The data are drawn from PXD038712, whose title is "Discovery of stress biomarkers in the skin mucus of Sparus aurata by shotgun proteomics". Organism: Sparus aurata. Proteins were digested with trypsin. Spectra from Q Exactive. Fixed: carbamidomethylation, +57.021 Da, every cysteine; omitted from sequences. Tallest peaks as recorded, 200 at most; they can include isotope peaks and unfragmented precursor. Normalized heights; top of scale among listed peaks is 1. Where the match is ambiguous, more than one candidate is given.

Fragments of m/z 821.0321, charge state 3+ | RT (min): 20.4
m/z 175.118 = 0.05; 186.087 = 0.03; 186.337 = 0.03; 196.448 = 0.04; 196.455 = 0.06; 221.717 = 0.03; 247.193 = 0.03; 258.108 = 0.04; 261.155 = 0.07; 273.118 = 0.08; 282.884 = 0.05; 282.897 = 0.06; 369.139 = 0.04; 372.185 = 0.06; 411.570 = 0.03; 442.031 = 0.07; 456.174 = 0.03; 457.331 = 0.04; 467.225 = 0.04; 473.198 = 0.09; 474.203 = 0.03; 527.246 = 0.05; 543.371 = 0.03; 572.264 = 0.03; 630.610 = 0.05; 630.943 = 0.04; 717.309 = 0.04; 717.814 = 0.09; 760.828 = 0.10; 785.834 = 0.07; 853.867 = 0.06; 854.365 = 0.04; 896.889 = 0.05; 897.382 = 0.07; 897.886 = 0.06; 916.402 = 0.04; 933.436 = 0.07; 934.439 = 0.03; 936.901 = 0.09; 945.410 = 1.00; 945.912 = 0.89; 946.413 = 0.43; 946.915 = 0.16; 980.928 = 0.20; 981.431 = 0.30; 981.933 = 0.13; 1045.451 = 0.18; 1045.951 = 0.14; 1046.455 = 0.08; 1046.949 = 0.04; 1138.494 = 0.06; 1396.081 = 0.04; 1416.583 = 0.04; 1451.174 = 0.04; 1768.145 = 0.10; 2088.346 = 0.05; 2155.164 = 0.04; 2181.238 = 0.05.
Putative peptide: VSGQEAPSGQSPSGSGDQERESER (confidence 90%)
Modifications: none | Calculated monoisotopic mass: 2460.0749 Da | Intensity explained: 73% | Protein: N-terminal amino-acid N(alpha)-acetyltransferase NatA (NAA10, A0A671XQ41) | Position in protein: 168-191
What each peak is:
y1 175.118
y7 933.436
y7²⁺ 467.225
y13²⁺ 717.309
y14²⁺ 760.828
y17²⁺ 896.889
y18²⁺ 945.410
y19²⁺ 980.928
y20²⁺ 1045.451
b4 372.185
b6 572.264
y7-NH3 916.402
y13-NH3 1416.583
y18-NH3²⁺ 936.901
int. GQ 186.087
int. QE 258.108
int. SGQ 273.118
y7+i 934.439
y18²⁺+i 945.912
y18²⁺+2i 946.413
y18²⁺+3i 946.915
y19²⁺+i 981.431
y19²⁺+2i 981.933
y20²⁺+i 1045.951
y20²⁺+2i 1046.455
y20²⁺+3i 1046.949